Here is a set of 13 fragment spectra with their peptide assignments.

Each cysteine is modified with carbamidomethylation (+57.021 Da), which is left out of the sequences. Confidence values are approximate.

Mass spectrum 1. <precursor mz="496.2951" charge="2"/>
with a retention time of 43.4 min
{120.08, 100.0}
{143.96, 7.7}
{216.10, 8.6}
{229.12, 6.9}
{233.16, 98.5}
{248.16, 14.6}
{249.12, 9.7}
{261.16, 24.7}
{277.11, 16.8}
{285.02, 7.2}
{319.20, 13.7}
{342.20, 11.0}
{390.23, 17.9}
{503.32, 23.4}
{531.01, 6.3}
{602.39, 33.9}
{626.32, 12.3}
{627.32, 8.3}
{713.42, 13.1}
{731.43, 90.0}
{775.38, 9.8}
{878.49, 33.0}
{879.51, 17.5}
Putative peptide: LFEVLAATK
Estimated confidence: firm, 99%
Intensity explained: 87%
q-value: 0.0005
Source protein: tRNA-dihydrouridine(47) synthase [NAD(P)(+)] (CELE_Y37E11B.5, Q9TYN2)
Neutral mass: 990.576 Da
Residues the ladder does not order: T8-K9
Annotation: 120.08 immonium F, 229.12 internal-EV, 233.16 a2, 248.16 y2, 249.12 internal-FE-CO, 261.16 b2, 277.11 internal-FE, 319.20 y3, 342.20 internal-EVL, 390.23 y4, 503.32 y5, 602.39 y6, 713.42 y7-H2O, 731.43 y7, 878.49 y8

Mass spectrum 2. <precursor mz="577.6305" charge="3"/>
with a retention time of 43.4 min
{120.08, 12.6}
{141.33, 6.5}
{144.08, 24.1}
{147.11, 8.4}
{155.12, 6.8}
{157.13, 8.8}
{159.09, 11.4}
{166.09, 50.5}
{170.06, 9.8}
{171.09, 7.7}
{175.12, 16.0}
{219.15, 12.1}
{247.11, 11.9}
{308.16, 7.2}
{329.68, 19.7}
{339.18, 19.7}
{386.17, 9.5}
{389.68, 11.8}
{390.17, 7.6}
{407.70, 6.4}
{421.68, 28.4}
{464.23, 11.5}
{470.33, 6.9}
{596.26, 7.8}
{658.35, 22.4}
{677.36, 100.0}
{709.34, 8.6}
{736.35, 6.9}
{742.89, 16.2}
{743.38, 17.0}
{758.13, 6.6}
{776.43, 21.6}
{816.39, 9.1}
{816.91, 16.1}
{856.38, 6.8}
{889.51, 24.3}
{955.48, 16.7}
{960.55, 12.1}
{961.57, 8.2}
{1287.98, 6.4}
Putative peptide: VM[Oxidation]SWNHALVPEYLR
Estimated confidence: firm, 99%
Intensity explained: 45%
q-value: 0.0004
Source protein: Mediator of RNA polymerase II transcription subunit 8 (mdt-8, Q9U1W2)
Neutral mass: 1729.870 Da
Residues the ladder does not order: S3-H6, P10-L13
Annotation: 159.09 immonium W, 175.12 y1, 247.11 b2, 339.18 y5^2, 386.17 b6^2, 421.68 b7^2, 677.36 y5, 742.89 y12^2, 776.43 y6, 816.39 y13^2, 889.51 y7, 960.55 y8

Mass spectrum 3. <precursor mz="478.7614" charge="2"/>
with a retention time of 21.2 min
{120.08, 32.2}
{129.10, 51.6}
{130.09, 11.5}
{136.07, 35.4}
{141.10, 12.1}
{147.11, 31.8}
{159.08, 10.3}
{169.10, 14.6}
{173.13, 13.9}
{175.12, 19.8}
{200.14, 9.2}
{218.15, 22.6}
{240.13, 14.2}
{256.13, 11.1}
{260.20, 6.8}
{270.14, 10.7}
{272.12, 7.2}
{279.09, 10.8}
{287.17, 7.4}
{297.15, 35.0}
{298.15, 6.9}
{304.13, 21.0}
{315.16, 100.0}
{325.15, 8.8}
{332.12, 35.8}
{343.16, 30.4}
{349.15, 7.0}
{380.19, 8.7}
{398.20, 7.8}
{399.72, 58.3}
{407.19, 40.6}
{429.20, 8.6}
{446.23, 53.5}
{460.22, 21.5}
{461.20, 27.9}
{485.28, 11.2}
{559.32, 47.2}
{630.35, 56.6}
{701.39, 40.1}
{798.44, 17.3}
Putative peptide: TGPAAIGVDR
Estimated confidence: firm, 99%
Intensity explained: 40%
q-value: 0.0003
Source protein: DNA replication licensing factor MCM3 (mcm-3, Q9XVR7)
Neutral mass: 955.508 Da
Residues the ladder does not order: T1-G2, G7-D9
Annotation: 159.08 b2, 175.12 y1, 240.13 internal-PAA, 256.13 b3, 272.12 internal-GVD, 297.15 internal-GPAA, 380.19 b5-H2O, 398.20 b5, 399.72 y8^2, 446.23 y4, 559.32 y5, 630.35 y6, 701.39 y7, 798.44 y8

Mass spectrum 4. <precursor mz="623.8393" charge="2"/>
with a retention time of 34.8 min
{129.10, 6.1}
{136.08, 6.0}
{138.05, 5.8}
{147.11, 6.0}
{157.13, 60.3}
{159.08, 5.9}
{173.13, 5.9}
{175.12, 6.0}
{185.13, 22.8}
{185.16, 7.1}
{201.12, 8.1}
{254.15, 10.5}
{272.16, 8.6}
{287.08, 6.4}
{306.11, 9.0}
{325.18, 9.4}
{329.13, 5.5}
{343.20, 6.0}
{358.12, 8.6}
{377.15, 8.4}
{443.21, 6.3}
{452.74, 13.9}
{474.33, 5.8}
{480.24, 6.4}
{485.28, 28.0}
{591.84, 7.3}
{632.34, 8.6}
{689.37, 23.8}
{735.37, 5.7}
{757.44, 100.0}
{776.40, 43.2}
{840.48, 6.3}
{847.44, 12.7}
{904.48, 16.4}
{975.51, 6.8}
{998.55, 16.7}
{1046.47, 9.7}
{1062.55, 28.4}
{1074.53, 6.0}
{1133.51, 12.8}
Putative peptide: AISAM[Oxidation]PADLTIK
Estimated confidence: firm, 99%
Intensity explained: 62%
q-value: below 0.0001
Source protein: 26S proteasome non-ATPase regulatory subunit 1 (rpn-2, Q18115)
Neutral mass: 1245.664 Da
Residues the ladder does not order: A1-I2, P6-D8, L9-I11
Annotation: 129.10 y1-H2O, 147.11 y1, 157.13 a2, 159.08 internal-SA, 173.13 internal-IS-CO, 185.13 b2, 201.12 internal-IS, 254.15 b3-H2O, 272.16 b3, 306.11 internal-SAM[Oxidation], 325.18 b4-H2O, 343.20 b4, 452.74 y8^2, 474.33 y4, 591.84 precursor-CH4SO^2, 757.44 y7, 840.48 y8-CH4SO, 904.48 y8, 975.51 y9, 998.55 y10-CH4SO, 1062.55 y10

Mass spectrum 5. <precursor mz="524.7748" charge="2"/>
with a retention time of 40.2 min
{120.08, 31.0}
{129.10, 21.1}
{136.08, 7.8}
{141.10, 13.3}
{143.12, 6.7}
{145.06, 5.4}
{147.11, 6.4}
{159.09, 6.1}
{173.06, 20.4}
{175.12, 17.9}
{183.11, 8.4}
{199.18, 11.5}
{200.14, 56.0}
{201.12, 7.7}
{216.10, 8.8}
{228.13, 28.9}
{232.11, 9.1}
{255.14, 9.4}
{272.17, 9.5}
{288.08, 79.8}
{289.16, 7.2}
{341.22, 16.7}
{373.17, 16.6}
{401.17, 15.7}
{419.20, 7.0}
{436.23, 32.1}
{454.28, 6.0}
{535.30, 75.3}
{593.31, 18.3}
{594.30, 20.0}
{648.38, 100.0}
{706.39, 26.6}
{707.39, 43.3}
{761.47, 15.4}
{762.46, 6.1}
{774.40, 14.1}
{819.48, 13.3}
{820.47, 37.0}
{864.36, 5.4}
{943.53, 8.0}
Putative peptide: DGDIIVFNR
Estimated confidence: firm, 99%
Intensity explained: 50%
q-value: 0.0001
Source protein: DNA-directed RNA polymerase II subunit RPB1 (ama-1, P16356)
Neutral mass: 1047.535 Da
Residues the ladder does not order: D1-G2
Annotation: 120.08 immonium F, 145.06 a2, 173.06 b2, 175.12 y1, 288.08 b3, 289.16 y2, 373.17 a4, 401.17 b4, 419.20 y3-NH3, 436.23 y3, 535.30 y4, 648.38 y5, 761.47 y6

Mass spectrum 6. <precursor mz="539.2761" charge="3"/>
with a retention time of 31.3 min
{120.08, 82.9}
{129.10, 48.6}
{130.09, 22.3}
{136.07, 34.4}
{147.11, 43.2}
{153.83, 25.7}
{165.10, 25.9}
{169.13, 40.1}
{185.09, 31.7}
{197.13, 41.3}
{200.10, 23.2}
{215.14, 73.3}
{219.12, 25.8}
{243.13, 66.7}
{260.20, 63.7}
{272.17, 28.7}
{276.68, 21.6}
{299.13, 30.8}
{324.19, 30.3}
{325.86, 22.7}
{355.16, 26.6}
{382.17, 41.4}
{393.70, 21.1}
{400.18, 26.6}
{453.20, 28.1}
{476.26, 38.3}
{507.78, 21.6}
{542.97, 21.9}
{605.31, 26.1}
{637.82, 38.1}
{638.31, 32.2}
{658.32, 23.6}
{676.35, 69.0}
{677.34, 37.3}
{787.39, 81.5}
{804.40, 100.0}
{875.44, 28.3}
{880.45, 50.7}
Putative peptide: EIVPSNTAQAESEIK
Estimated confidence: firm, 99%
Intensity explained: 63%
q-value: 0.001
Source protein: Ras GTPase-activating protein-binding protein gtbp-1 (gtbp-1, Q21351)
Neutral mass: 1614.806 Da
Residues the ladder does not order: E1-I2, P4-T7, S12-E13
Annotation: 129.10 y1-H2O, 130.09 y1-NH3, 147.11 y1, 169.13 internal-VP-CO, 185.09 internal-PS, 197.13 internal-VP, 200.10 internal-AQ, 215.14 a2, 243.13 b2, 260.20 y2, 299.13 internal-PSN, 324.19 b3-H2O, 393.70 y7-H2O^2, 400.18 internal-PSNT, 476.26 y4, 605.31 y5, 637.82 y12^2, 676.35 y6, 787.39 y7-NH3, 804.40 y7, 875.44 y8

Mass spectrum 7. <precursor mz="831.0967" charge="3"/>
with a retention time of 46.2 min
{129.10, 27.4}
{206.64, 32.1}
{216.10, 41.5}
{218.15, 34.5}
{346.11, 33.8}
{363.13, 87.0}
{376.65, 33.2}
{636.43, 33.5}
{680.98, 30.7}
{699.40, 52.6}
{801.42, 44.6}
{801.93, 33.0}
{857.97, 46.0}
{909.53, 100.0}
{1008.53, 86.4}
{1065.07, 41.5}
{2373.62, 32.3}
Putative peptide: TNM[Oxidation]IDSVIETYNGKPIPAAIEAK
Estimated confidence: good, 90%
Intensity explained: 75%
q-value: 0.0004
Source protein: Eukaryotic translation initiation factor 3 subunit E (eif-3.E, O61820)
Neutral mass: 2490.268 Da
Residues the ladder does not order: T1-N2, D5-V7, E9-K14, P15-I16, P17-E21, A22-K23
Annotation: 129.10 y1-H2O, 216.10 b2, 218.15 y2, 346.11 b3-NH3, 363.13 b3, 699.40 y7, 801.42 y15^2, 857.97 y16^2, 909.53 y9, 1008.53 y19^2, 1065.07 y20^2

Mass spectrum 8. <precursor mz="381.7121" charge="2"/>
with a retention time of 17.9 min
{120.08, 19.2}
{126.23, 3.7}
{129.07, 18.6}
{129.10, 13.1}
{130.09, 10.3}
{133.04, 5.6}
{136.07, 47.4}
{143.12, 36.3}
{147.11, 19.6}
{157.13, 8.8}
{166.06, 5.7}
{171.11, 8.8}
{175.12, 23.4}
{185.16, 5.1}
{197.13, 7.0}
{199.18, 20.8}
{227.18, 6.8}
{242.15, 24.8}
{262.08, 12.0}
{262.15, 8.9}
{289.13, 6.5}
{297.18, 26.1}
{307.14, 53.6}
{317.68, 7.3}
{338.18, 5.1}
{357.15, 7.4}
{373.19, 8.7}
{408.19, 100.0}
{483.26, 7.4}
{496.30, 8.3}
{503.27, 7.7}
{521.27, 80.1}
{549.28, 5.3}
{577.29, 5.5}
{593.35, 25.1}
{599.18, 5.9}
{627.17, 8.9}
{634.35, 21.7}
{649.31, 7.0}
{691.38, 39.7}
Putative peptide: AGLITCK
Estimated confidence: firm, 99%
Intensity explained: 66%
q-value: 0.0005
Source protein: GATA-type domain-containing protein (lin-66, O62020)
Neutral mass: 761.410 Da
Residues the ladder does not order: none
Annotation: 129.07 b2, 129.10 y1-H2O, 130.09 y1-NH3, 133.04 immonium C(cam), 143.12 internal-GL-CO, 147.11 y1, 171.11 internal-GL, 199.18 internal-LI-CO, 227.18 internal-LI, 242.15 b3, 262.08 internal-TC, 289.13 y2-H2O, 307.14 y2, 317.68 y5^2, 408.19 y3, 503.27 y4-H2O, 521.27 y4, 634.35 y5, 691.38 y6

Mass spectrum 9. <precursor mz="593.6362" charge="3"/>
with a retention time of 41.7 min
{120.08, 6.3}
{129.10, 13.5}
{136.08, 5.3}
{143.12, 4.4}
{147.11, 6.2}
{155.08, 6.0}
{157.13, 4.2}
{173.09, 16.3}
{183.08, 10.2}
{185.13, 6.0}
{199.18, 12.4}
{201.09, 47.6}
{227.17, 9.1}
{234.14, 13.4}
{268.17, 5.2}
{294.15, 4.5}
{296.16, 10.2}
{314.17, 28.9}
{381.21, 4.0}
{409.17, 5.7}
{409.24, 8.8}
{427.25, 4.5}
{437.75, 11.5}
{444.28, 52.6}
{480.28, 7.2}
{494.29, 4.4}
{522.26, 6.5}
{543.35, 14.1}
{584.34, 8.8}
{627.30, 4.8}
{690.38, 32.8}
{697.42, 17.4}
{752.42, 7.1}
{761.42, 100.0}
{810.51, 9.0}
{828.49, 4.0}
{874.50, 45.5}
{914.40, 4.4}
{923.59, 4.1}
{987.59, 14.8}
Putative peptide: GLKEGVPALDNYLDKM[Oxidation]
Estimated confidence: good, 90%
Intensity explained: 8%
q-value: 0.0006
Source protein: Elongation factor 2 (eef-2, P29691)
Neutral mass: 1777.887 Da
Residues the ladder does not order: G1-V6, P7-A8, D10-Y12, K15-M16
Annotation: 136.08 immonium Y, 143.12 a2, 294.15 y2, 409.17 y3, 522.26 y4, 584.34 b6, 752.42 b8, 914.40 y7

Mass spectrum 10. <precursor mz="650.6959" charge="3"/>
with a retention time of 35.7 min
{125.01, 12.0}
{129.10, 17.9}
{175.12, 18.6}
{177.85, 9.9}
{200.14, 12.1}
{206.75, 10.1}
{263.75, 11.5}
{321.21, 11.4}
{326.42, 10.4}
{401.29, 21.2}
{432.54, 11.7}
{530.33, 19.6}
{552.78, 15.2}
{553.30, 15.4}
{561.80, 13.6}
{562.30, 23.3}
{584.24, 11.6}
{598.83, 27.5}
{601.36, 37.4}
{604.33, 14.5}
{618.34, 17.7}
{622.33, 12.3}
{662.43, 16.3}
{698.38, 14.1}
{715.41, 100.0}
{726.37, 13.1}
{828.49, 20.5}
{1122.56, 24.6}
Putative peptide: KLAHLVSDGSNLNAELIR
Estimated confidence: good, 90%
Intensity explained: 51%
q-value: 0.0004
Source protein: Nucleoporin_N domain-containing protein (npp-8, Q95Y15)
Neutral mass: 1949.066 Da
Residues the ladder does not order: K1-V6, S7-N11
Annotation: 175.12 y1, 401.29 y3, 530.33 y4, 561.80 b11^2, 601.36 y5, 618.34 b12^2, 662.43 b6, 698.38 y6-NH3, 715.41 y6, 828.49 y7

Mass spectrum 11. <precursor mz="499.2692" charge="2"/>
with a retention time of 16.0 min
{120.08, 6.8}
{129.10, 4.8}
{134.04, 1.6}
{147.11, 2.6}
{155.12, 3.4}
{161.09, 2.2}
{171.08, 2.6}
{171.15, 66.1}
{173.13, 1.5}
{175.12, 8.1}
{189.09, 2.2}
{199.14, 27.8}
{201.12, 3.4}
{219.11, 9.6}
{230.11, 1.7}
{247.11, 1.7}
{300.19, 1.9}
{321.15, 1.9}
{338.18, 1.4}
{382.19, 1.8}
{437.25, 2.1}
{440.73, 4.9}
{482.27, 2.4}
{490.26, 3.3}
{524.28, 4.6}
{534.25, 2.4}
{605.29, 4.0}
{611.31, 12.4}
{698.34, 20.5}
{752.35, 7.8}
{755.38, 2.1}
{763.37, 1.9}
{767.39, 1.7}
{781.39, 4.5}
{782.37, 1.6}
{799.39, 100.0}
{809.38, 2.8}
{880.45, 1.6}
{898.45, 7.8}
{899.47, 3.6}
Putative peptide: VVTSSSVYR
Estimated confidence: firm, 99%
Intensity explained: 82%
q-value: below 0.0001
Neutral mass: 996.524 Da
Residues the ladder does not order: none
Annotation: 161.09 internal-TS-CO, 171.08 internal-TS-H2O, 171.15 a2, 173.13 internal-VT-CO, 175.12 y1, 189.09 internal-TS, 199.14 b2, 201.12 internal-VT, 300.19 b3, 321.15 y2-NH3, 338.18 y2, 437.25 y3, 440.73 y8-H2O^2, 490.26 precursor-H2O^2, 524.28 y4, 611.31 y5, 698.34 y6, 781.39 y7-H2O, 782.37 y7-NH3, 799.39 y7, 880.45 y8-H2O, 898.45 y8

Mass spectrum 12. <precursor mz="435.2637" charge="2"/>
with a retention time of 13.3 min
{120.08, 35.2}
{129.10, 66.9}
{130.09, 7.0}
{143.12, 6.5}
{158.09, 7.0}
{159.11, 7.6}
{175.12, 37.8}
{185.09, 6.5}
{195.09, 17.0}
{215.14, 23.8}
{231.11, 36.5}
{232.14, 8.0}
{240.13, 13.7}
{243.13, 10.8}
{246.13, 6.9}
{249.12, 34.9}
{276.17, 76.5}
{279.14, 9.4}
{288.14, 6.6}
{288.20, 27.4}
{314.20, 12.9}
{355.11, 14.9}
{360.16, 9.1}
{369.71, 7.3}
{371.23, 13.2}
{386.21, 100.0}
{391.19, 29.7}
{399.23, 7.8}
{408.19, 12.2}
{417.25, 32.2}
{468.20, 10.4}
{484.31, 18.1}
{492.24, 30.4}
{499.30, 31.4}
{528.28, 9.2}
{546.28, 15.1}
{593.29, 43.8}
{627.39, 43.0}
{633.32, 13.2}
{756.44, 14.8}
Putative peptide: IEKIPGGR
Estimated confidence: firm, 99%
Intensity explained: 36%
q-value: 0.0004
Source protein: T-complex protein 1 subunit gamma (cct-3, Q9N4J8)
Neutral mass: 868.513 Da
Residues the ladder does not order: P5-G6
Annotation: 158.09 y1-NH3, 175.12 y1, 215.14 a2, 232.14 y2, 243.13 b2, 314.20 y6^2, 369.71 y7-H2O^2, 371.23 b3, 386.21 y4, 484.31 b4, 499.30 y5, 627.39 y6, 756.44 y7

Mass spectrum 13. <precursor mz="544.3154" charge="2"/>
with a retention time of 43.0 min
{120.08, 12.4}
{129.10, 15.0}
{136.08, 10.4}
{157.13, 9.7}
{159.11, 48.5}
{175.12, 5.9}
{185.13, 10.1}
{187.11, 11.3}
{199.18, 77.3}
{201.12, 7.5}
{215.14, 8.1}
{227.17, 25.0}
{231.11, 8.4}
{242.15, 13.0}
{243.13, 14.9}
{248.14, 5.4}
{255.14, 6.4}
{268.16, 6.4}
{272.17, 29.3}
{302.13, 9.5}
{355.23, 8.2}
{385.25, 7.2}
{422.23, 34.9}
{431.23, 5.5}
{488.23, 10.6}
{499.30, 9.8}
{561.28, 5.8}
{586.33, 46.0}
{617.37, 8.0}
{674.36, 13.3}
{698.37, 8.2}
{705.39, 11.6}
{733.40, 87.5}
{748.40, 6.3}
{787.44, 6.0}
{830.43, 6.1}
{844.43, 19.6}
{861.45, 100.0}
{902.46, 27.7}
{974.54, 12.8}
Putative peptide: LLQFSNLPR
Estimated confidence: firm, 99%
Intensity explained: 65%
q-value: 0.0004
Source protein: Endocytosis protein RME-8 (rme-8, G5ED36)
Neutral mass: 1086.616 Da
Residues the ladder does not order: none
Annotation: 120.08 immonium F, 175.12 y1, 199.18 a2, 227.17 b2, 242.15 internal-LQ, 255.14 y2-NH3, 272.17 y2, 355.23 b3, 385.25 y3, 422.23 y7-H2O^2, 431.23 y7^2, 499.30 y4, 586.33 y5, 733.40 y6, 844.43 y7-NH3, 861.45 y7, 974.54 y8

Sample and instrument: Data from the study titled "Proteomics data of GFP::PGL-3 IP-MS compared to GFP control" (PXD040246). Species: Caenorhabditis elegans. The sample: material: embryos; treatment: heat stress (26 °C); extract: GFP-Trap immunoprecipitation. Enzymatic digestion was performed using trypsin. Mass spectrometer Orbitrap Exploris 480, fragmentation HCD.